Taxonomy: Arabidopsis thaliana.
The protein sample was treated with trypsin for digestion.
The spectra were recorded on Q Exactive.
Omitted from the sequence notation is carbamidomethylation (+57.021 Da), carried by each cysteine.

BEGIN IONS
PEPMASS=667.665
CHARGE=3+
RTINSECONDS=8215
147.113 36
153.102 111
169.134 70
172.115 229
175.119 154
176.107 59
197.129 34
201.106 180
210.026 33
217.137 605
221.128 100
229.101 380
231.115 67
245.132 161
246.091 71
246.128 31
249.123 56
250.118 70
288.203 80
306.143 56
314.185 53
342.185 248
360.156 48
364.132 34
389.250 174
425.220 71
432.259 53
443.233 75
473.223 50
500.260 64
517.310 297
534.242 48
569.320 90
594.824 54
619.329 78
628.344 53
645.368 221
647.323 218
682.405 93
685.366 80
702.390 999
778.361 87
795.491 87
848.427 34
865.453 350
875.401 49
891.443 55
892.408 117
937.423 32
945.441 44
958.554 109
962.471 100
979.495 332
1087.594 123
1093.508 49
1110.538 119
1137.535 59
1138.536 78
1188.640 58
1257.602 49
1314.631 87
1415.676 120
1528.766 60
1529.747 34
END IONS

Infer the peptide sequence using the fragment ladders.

The neutral mass calculated from the precursor m/z 667.665 and charge 3+ is 1999.973 Da.

y ladder, starting at 19.018 for water plus a proton, read from the C-terminus:
y1 175.119: +156.101 = R
y2 288.203: +113.084 = L/I
y3 389.250: +101.047 = T
y4 517.310: +128.060 = Q
y5 645.368: +128.058 = Q
y6 702.390: +57.022 = G
y7 865.453: +163.063 = Y
y8 979.495: +114.042 = N
y9 1110.538: +131.043 = M
y10 1257.602: +147.064 = F
y11 1314.631: +57.029 = G
y12 1415.676: +101.045 = T
y13 1528.766: +113.090 = L/I
The gap from the last y ion to the whole peptide (MH+) is 472.21, which corresponds to a gap (residues unknown)

b series (read from the N-terminus; start 1.007, a proton):
b2 245.132: +244.125 = perhaps F + P, or L/I + M (order unknown)
b3 342.185: +97.053 = P
b4 473.223: +131.038 = M
b ion 891.443: +418.220 = a gap (residues unknown)

Putting the steps together: [244.125 Da]PMLTGFMNYGQQTLR. This is not a full sequence. I and L are not distinguished.

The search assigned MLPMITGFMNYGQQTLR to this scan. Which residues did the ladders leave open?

- ML: calculated 244.125, observed 244.125
Peptide mass: 1999.968 Da (calculated).

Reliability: 0.99
What each peak is:
m/z 175.119: y1
m/z 201.106: internal-PM-28
m/z 217.137: a2
m/z 229.101: internal-PM
m/z 245.132: b2
m/z 246.091: internal-MN
m/z 288.203: y2
m/z 306.143: internal-TGF
m/z 342.185: b3
m/z 389.250: y3
m/z 443.233: internal-PMIT
m/z 473.223: b4
m/z 517.310: y4
m/z 628.344: y5-17
m/z 645.368: y5
m/z 647.323: internal-PMITGF
m/z 685.366: y6-17
m/z 702.390: y6
m/z 848.427: y7-17
m/z 865.453: y7
m/z 891.443: b8
m/z 962.471: y8-17
m/z 979.495: y8
m/z 1093.508: y9-17
m/z 1110.538: y9
m/z 1257.602: y10
m/z 1314.631: y11
m/z 1415.676: y12
m/z 1528.766: y13